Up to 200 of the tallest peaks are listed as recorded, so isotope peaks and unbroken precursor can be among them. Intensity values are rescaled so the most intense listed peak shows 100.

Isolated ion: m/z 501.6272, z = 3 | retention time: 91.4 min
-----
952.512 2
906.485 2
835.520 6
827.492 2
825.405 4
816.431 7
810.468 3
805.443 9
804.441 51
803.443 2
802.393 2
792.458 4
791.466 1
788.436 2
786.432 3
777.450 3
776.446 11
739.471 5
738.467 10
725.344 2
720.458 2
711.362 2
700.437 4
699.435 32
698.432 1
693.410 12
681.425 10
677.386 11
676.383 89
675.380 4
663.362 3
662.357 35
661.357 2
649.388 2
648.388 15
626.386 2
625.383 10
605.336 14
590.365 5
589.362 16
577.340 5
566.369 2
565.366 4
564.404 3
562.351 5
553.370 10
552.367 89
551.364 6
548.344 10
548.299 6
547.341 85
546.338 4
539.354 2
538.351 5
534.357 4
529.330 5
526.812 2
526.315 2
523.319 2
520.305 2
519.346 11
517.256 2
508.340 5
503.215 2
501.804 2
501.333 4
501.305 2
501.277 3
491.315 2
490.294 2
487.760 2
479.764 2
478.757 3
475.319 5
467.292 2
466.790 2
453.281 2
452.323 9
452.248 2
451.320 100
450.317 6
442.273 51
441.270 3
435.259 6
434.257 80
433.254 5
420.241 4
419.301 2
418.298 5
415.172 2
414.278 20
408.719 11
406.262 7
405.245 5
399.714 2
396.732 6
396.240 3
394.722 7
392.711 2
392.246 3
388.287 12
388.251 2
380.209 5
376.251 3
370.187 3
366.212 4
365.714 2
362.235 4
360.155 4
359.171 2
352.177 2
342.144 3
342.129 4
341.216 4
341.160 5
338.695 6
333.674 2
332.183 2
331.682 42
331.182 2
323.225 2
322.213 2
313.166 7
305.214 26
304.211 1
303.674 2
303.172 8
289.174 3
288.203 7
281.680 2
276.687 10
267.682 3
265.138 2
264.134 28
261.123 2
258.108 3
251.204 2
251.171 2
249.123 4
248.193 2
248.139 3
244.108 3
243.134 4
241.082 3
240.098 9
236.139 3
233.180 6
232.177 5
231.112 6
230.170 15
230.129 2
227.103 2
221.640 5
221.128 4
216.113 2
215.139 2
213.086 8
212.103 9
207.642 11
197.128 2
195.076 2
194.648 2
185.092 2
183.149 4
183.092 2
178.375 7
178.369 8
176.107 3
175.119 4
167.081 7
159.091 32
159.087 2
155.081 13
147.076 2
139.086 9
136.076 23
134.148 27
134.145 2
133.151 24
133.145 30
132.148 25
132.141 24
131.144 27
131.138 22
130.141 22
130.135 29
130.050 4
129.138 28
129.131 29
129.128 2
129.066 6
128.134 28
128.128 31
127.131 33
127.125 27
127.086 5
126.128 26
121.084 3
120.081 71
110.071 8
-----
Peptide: (tmtpro)-ELEQFTK(tmtpro)
Probability: 0.95
Modifications: a TMTpro tag on the N-terminus and a TMTpro tag on K7 | Calculated monoisotopic mass: 1501.8637 Da | Share of listed intensity explained: 61% | Backbone bonds with an ion: 6 of 6 | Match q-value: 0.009 | Observed mass: 1501.860 Da | Stretches of unproven order: none
Peak identities:
* 120.081 = immonium F
* 121.084 = immonium F isotope
* 126.128 = reporter ion
* 127.125 = reporter ion
* 127.131 = reporter ion
* 128.128 = reporter ion
* 128.134 = reporter ion
* 129.128 = reporter ion
* 129.131 = reporter ion
* 129.138 = reporter ion
* 130.135 = reporter ion
* 130.141 = reporter ion
* 131.138 = reporter ion
* 131.144 = reporter ion
* 132.141 = reporter ion
* 132.148 = reporter ion
* 133.145 = reporter ion
* 133.151 = reporter ion
* 134.145 = reporter ion
* 134.148 = reporter ion
* 215.139 = internal LE-CO
* 221.128 = internal FT-CO
* 231.112 = internal FT-H2O
* 240.098 = internal EQ-H2O
* 243.134 = internal LE
* 249.123 = internal FT
* 258.108 = internal EQ
* 267.682 = y2-H2O++
* 276.687 = y2++
* 305.214 = intact tag
* 341.216 = y3-H2O++
* 405.245 = y4-H2O++
* 406.262 = a1
* 434.257 = b1
* 435.259 = b1 isotope
* 451.320 = y1
* 452.323 = y1 isotope
* 519.346 = a2
* 529.330 = b2-H2O
* 534.357 = y2-H2O
* 547.341 = b2
* 548.344 = b2 isotope
* 552.367 = y2
* 553.370 = y2 isotope
* 648.388 = a3
* 649.388 = a3 isotope
* 676.383 = b3
* 677.386 = b3 isotope
* 681.425 = y3-H2O
* 699.435 = y3
* 700.437 = y3 isotope
* 776.446 = a4
* 777.450 = a4 isotope
* 786.432 = b4-H2O
* 804.441 = b4
* 805.443 = b4 isotope
* 810.468 = y4-NH3
* 827.492 = y4

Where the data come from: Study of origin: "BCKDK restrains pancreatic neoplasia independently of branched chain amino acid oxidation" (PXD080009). The material is from Mus musculus. The sample: material: pancreas tissue; extract: phosphopeptide enrichment (Fe-NTA). The peptides come from proteins digested with trypsin. Instrument used: Orbitrap Fusion Lumos. Fragmentation used: HCD.